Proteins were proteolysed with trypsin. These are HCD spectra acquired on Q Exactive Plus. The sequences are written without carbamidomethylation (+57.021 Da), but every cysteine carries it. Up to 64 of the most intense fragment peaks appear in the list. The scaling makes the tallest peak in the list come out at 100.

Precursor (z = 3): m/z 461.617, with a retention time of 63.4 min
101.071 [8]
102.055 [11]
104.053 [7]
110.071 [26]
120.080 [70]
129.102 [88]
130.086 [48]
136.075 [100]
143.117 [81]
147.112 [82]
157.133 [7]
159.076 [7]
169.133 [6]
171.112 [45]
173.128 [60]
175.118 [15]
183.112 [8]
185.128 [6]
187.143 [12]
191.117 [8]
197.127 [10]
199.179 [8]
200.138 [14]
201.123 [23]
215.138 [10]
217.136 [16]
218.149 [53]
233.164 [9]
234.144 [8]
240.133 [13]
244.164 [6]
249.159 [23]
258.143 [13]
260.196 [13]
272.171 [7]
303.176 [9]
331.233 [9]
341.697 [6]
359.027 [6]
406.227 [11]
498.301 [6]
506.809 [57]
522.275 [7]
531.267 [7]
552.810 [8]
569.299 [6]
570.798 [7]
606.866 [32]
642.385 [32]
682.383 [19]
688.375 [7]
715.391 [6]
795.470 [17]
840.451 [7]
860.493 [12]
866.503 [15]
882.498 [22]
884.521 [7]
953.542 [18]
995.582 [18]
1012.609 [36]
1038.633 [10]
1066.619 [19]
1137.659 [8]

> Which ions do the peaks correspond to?
147.112 is y_1 +K, 218.149 is y_2 +A, 606.866 is y_13++, 171.112 is b_2 +LG, 795.470 is b_9, 882.498 is b_10 +S, 995.582 is b_11 +L, 1066.619 is b_12 +A, 129.102 is y_1-H2O, 130.086 is y_1-NH3, 201.123 is y_2-NH3, 143.117 is a_2, 200.138 is a_3

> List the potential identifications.
LGGNAILGVSLAVAK (0.98)

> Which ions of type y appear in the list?
y1, y2 and y13.

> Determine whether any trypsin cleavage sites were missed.
No missed cleavages.